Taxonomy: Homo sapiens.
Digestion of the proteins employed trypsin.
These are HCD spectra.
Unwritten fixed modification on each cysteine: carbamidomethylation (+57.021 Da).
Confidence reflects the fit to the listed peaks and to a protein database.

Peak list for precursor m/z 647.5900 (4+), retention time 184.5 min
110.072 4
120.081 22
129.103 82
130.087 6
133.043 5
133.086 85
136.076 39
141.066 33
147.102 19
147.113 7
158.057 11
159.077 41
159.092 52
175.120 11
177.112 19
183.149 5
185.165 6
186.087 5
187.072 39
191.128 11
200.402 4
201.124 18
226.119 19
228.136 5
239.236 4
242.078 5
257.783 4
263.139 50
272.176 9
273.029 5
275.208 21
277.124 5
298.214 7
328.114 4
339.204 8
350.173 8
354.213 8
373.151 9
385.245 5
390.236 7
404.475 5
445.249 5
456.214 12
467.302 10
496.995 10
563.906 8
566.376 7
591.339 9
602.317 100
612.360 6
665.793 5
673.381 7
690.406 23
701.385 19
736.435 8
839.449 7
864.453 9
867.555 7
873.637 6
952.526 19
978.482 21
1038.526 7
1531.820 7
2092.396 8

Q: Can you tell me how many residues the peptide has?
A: 23 amino acid residues.

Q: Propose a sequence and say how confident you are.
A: GEWIKPGAIVIDCGINYVPDDKK
Confidence: 99%

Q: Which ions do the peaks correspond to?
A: y1-H2O = 129.103, y1-NH3 = 130.087, imm. C(cam) = 133.043, imm. Y = 136.076, y1 = 147.113, a2 = 159.077, imm. W = 159.092, b2 = 187.072, internal PGA = 226.119, y2 = 275.208, internal PDD = 328.114, internal PGAI = 339.204, internal KPGA = 354.213, b3 = 373.151, y3 = 390.236, y5 = 602.317, y6 = 701.385, b8 = 839.449, y7 = 864.453, b9 = 952.526, y8 = 978.482

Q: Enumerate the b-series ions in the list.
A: b2, b3, b8 and b9.

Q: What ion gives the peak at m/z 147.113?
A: The ion y1 gives the peak at m/z 147.113; it corresponds to the last residue (K), charge 1+.

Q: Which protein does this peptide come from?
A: C-1-tetrahydrofolate synthase, cytoplasmic (MTHFD1, P11586), residues 224 to 246.